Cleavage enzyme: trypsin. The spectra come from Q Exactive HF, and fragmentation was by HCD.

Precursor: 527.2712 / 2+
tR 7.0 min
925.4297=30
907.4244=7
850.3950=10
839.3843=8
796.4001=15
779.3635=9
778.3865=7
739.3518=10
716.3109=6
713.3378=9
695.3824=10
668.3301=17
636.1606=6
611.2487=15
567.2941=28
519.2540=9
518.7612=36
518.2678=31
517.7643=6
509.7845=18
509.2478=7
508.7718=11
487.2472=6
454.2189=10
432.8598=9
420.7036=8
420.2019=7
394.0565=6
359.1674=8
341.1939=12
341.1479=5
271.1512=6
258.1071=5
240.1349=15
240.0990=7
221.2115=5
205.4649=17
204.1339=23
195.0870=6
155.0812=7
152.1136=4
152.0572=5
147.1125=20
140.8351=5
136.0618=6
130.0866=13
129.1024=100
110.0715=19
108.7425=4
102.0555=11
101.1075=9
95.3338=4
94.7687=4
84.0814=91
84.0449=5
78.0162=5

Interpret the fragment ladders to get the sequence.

Precursor (2+) at m/z 527.2712: neutral mass 1052.528 Da.

The y ions, taken from the C-terminus, build up from water plus a proton (19.018):
y1 147.1125: +128.0947 = K
y2 204.1339: +57.0214 = G
y3 341.1939: +137.0600 = H
y5 567.2941: +226.1002 = a gap that may be E + P (this step gives no order)
y6 668.3301: +101.0360 = T
y7 796.4001: +128.0700 = Q
y8 925.4297: +129.0296 = E
Gap between the last y ion and the whole peptide (MH+): 128.11 = K

b series from the N-terminal end, starting value H+ (1.007):
b? 487.2472: +486.2399 = a gap of unknown composition
b? 713.3378: +226.0906 = a gap that may be E + P (this step gives no order)
b? 850.3950: +137.0572 = H
b? 907.4244: +57.0294 = G
The last b ion falls 128.10 short of MH+ minus water, which corresponds to K

Result: KEQT<gap 226.0906>HGK, incomplete where a mass is shown.

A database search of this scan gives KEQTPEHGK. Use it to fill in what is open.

226.0906 Da is PE, whose residues add up to 226.095.
Total: 1052.525 Da calculated, 1052.528 Da from the precursor.

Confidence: 0.99
Fragment annotation: 84.0449 (immonium E-H2O) | 84.0814 (immonium K-NH3) | 101.1075 (a1) | 102.0555 (immonium E) | 110.0715 (immonium H) | 129.1024 (y1-H2O) | 130.0866 (y1-NH3) | 147.1125 (y1) | 195.0870 (internal-HG) | 204.1339 (y2) | 240.0990 (internal-EQ-H2O) | 240.1349 (b2-H2O) | 258.1071 (internal-EQ) | 341.1939 (y3) | 454.2189 (b8²⁺) | 487.2472 (b4) | 518.2678 (prec-H2O²⁺) | 518.7612 (prec-NH3²⁺) | 567.2941 (y5) | 668.3301 (y6) | 713.3378 (b6) | 778.3865 (y7-H2O) | 779.3635 (y7-NH3) | 796.4001 (y7) | 850.3950 (b7) | 907.4244 (b8) | 925.4297 (y8)